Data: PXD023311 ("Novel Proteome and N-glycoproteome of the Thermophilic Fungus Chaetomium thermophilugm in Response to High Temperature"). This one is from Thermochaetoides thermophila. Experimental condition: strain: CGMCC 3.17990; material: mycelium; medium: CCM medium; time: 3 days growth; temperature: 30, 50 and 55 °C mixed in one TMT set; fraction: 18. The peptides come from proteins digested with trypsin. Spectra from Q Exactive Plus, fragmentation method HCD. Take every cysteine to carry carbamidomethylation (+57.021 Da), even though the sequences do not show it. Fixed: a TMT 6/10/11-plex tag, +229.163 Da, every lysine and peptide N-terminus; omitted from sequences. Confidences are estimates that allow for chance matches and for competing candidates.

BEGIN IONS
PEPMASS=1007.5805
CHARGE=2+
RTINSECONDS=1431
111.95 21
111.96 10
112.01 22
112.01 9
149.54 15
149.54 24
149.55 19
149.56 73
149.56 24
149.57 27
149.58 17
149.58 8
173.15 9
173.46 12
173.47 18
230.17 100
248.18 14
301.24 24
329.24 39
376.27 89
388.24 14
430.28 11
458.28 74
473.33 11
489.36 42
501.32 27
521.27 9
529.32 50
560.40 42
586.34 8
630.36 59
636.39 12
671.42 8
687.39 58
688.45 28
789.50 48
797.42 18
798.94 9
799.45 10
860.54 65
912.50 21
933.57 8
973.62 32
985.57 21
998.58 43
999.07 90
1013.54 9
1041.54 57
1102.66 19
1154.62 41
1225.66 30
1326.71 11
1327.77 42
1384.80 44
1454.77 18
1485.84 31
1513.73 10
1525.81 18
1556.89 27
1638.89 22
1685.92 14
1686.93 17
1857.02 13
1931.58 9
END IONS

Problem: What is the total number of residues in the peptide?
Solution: Residues: 15.

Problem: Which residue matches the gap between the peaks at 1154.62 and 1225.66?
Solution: Taking the difference yields 71.04, in agreement with alanine (A), residue mass 71.04.

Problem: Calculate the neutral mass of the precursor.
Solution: 2013.146 Da. Working: subtract the proton mass 1.00728 from the m/z, then multiply by 2.

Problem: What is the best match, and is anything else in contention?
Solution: {"VEATGPQEIATQALK": 0.99}

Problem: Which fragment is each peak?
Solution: 376.27: y1, 489.36: y2, 560.40: y3, 688.45: y4, 789.50: y5, 860.54: y6, 973.62: y7, 1102.66: y8, 1327.77: y10, 1384.80: y11, 1485.84: y12, 1556.89: y13, 1685.92: y14, 329.24: b1, 458.28: b2, 529.32: b3, 630.36: b4, 687.39: b5, 912.50: b7, 1041.54: b8, 1154.62: b9, 1225.66: b10, 1326.71: b11, 1454.77: b12, 1525.81: b13, 1638.89: b14, 671.42: y4-NH3, 301.24: a1, 430.28: a2, 501.32: a3, 1013.54: a8, 998.58: precursor-H2O(2+), 999.07: precursor-NH3(2+), 230.17: whole tag, 1686.93: y14+i

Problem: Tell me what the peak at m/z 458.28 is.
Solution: m/z 458.28 is identified as b2, representing the first 2 residues (VE), charge 1+.

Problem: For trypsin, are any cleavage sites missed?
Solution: No missed cleavages.

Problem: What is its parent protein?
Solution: Putative SCP160 protein (CTHT_0044100, G0S906, Chaetomium thermophilum), residues 186 to 200.

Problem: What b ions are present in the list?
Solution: b1, b2, b3, b4, b5, b7, b8, b9, b10, b11, b12, b13 and b14.